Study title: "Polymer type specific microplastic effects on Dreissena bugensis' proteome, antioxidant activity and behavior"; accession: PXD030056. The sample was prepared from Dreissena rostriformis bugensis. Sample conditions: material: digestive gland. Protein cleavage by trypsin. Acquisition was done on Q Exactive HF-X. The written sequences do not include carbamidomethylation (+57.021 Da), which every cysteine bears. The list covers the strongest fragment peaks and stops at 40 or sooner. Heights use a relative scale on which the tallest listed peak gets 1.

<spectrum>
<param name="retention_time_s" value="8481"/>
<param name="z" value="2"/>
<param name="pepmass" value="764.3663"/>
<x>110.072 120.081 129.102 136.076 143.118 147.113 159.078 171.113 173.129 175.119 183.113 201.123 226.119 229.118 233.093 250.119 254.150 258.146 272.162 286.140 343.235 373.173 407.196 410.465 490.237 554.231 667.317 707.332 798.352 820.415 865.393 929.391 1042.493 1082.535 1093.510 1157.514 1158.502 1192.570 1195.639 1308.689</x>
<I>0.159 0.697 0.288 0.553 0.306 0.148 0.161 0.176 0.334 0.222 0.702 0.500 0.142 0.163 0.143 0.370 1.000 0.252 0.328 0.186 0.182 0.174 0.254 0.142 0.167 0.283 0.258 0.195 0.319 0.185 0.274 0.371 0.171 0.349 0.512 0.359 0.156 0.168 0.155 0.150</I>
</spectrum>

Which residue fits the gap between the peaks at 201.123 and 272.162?
The gap equals 71.039 and corresponds to alanine (A), which has a residue mass of 71.037.

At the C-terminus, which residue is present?
Lysine (K).

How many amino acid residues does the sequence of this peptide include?
Length: 13 residues.

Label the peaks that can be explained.
147.113 [y1+ +K], 407.196 [y3+ +ME], 554.231 [y4+ +M[Oxidation]], 667.317 [y5+ +L], 798.352 [y6+ +M], 929.391 [y7+ +M], 1042.493 [y8+ +L], 1157.514 [y9+ +D], 201.123 [b2+ +LS], 272.162 [b3+ +A], 129.102 [y1-H2O+], 258.146 [y2-H2O+], 490.237 [y4-CH4SO+], 865.393 [y7-CH4SO+], 1093.510 [y9-CH4SO+], 183.113 [b2-H2O+], 254.150 [b3-H2O+], 173.129 [a2+], 143.118 [internal AV-CO], 159.078 [internal SA], 171.113 [internal AV], 229.118 [internal DL], 286.140 [internal AVD], 373.173 [internal SAVD]

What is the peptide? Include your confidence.
- LSAVDLMMLM[Oxidation]MEK, 95%

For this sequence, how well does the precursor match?
The computed m/z is 764.3681; the error is therefore -2.4 ppm.

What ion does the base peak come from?
Peak at m/z 254.150, assigned b3-H2O+: the first 3 residues (LSA), charge 1+ after loss of water.

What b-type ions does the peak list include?
b2 and b3.